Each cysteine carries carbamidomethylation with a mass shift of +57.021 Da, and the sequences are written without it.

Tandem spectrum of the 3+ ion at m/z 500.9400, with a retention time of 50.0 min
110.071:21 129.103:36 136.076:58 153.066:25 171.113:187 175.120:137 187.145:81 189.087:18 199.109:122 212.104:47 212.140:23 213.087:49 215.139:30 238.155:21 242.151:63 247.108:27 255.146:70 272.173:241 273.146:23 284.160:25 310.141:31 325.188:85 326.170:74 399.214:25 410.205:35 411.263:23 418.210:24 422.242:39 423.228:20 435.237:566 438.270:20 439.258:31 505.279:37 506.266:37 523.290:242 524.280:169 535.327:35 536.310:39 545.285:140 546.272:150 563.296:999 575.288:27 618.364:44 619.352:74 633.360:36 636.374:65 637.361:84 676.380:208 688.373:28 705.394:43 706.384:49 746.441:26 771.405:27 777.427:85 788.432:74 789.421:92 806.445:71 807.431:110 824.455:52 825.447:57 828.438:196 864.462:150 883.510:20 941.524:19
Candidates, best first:
1) TPPNLLSTLQYPR at M+1	90%
Modifications: none
Share of listed intensity explained: 77%
Bonds covered: 10 of 12
Taxon: Homo sapiens
Precursor neutral mass: 1499.798 Da (M+1 peak)
Order not fixed by the main ion series: T1-P2, P3-N4
Ions assigned: 136.076 -> imm Y; 171.113 -> a2; 175.120 -> y1; 187.145 -> internal TL-CO; 189.087 -> internal ST; 199.109 -> b2; 212.104 -> internal PN; 215.139 -> internal TL; 242.151 -> internal LQ; 255.146 -> y2-NH3; 272.173 -> y2; 325.188 -> internal PNL; 410.205 -> b4; 418.210 -> y3-NH3; 422.242 -> internal PPNL; 435.237 -> y3; 438.270 -> internal PNLL; 505.279 -> b5-H2O; 506.266 -> b5-NH3; 523.290 -> b5; 535.327 -> internal PPNLL; 545.285 -> y4-H2O; 546.272 -> y4-NH3; 563.296 -> y4; 618.364 -> b6-H2O; 619.352 -> b6-NH3; 636.374 -> b6; 676.380 -> y5; 705.394 -> b7-H2O; 706.384 -> b7-NH3; 777.427 -> y6; 806.445 -> b8-H2O; 807.431 -> b8-NH3; 824.455 -> b8; 864.462 -> y7

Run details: Sample origin: Homo sapiens. The sample was digested using trypsin. The method of fragmentation was HCD.